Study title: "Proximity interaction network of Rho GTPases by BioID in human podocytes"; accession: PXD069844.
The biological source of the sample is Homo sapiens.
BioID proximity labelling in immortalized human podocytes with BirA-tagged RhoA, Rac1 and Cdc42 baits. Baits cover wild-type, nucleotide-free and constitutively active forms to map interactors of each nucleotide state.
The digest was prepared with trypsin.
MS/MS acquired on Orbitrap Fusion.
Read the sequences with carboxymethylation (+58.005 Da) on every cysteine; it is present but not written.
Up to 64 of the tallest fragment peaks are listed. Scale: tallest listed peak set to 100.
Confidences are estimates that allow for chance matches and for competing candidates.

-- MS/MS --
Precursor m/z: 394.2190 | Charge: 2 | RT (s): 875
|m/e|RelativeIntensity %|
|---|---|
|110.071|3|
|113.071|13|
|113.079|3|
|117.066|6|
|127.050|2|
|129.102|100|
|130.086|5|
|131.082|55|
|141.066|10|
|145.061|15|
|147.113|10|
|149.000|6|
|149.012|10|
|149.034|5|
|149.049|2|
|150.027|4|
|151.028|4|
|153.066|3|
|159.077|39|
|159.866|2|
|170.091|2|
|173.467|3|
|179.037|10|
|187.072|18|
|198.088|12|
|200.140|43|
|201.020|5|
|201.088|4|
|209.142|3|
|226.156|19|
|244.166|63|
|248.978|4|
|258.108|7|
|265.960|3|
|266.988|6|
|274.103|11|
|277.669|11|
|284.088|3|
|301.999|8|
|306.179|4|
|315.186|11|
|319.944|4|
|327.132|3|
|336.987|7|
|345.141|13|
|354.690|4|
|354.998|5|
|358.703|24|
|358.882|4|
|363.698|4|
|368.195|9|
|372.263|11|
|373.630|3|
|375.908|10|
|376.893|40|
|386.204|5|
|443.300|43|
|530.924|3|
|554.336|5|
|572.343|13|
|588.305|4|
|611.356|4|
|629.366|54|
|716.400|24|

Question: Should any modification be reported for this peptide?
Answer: Modifications to report: none.

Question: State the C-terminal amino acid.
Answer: Residue: lysine (K).

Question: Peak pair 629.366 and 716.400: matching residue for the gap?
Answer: Measured gap 87.034 versus residue mass 87.032: a match to serine (S).

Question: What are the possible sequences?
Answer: ASGEAKPK
Match probability: 99%

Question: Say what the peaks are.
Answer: 147.113 -> y(1)+ +K, 244.166 -> y(2)+ +P, 372.263 -> y(3)+ +K, 443.300 -> y(4)+ +A, 572.343 -> y(5)+ +E, 629.366 -> y(6)+ +G, 315.186 -> y(6)++, 716.400 -> y(7)+ +S, 358.703 -> y(7)++, 159.077 -> b(2)+ +AS, 345.141 -> b(4)+ +GE, 129.102 -> y(1)-H2O+, 130.086 -> y(1)-NH3+, 226.156 -> y(2)-H2O+, 554.336 -> y(5)-H2O+, 277.669 -> y(5)-H2O++, 611.356 -> y(6)-H2O+, 306.179 -> y(6)-H2O++, 141.066 -> b(2)-H2O+, 198.088 -> b(3)-H2O+, 327.132 -> b(4)-H2O+, 131.082 -> a(2)+, 117.066 -> int. SG-CO, 127.050 -> int. SG-H2O, 145.061 -> int. SG, 187.072 -> int. GE, 200.140 -> int. AK, 201.088 -> int. EA, 258.108 -> int. GEA, 274.103 -> int. SGE, 386.204 -> int. GEAK

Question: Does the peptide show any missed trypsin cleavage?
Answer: Missed cleavages: none.